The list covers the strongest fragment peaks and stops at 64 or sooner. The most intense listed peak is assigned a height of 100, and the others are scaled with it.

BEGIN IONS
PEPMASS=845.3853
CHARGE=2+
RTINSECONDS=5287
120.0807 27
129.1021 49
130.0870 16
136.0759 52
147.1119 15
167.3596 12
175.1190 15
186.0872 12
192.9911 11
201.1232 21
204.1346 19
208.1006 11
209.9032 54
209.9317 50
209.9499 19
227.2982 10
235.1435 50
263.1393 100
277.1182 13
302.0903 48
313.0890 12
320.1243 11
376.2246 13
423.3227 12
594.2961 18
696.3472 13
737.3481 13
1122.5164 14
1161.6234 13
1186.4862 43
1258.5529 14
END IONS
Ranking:
1. VYIQGSM[+15.9949]WDGFADGK: 0.90
Modifications: oxidation on M7; Error: +3.3 ppm; Bond coverage: 6 of 14; Stretches of unproven order: V1-Y2, G5-D9, G10-D13
Marked peaks:
120.08	F immonium
129.10	y1-H2O
130.09	y1-NH3
136.08	Y immonium
147.11	y1
186.09	QG internal
204.13	y2
235.14	a2
263.14	b2
320.12	DGF internal
376.22	b3
594.30	y6
1186.49	y11

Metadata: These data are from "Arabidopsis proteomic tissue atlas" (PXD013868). Organism(s): Arabidopsis thaliana. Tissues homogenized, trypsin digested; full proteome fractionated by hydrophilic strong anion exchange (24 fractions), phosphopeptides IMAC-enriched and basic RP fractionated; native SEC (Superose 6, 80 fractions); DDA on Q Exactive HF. Sample conditions: strain: Columbia-0; genotype: wild type. The enzyme used for digestion was trypsin. The mass spectrometer used was Q Exactive HF, with HCD as the fragmentation method.